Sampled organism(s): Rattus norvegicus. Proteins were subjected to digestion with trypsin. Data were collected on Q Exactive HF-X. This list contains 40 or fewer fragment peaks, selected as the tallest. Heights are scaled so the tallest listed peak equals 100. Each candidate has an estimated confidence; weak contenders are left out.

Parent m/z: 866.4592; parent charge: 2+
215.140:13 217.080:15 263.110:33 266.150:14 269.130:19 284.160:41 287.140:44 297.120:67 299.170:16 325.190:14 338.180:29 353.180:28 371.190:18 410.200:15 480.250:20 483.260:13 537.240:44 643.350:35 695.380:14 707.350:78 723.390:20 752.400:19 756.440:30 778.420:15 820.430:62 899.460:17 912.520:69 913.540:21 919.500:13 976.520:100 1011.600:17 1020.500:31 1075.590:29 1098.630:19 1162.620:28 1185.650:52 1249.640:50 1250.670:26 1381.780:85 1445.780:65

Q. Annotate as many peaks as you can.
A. [(537.240, "y5"), (707.350, "y7 +GL"), (820.430, "y8 +L"), (919.500, "y9 +V"), (976.520, "y10 +G"), (1075.590, "y11 +V"), (1162.620, "y12 +S"), (1249.640, "y13 +S"), (1445.780, "y15 +PV"), (723.390, "y15++"), (483.260, "b5"), (643.350, "y7-CH4SO"), (912.520, "y10-CH4SO"), (480.250, "y10-NH3++"), (1098.630, "y12-CH4SO"), (1185.650, "y13-CH4SO"), (1381.780, "y15-CH4SO"), (778.420, "y16-H2O++"), (266.150, "int. PVS-H2O"), (284.160, "int. PVS"), (371.190, "int. PVSS")]

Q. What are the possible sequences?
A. SAQPVSSVGVLGLGTM[+15.9949]GR [99%]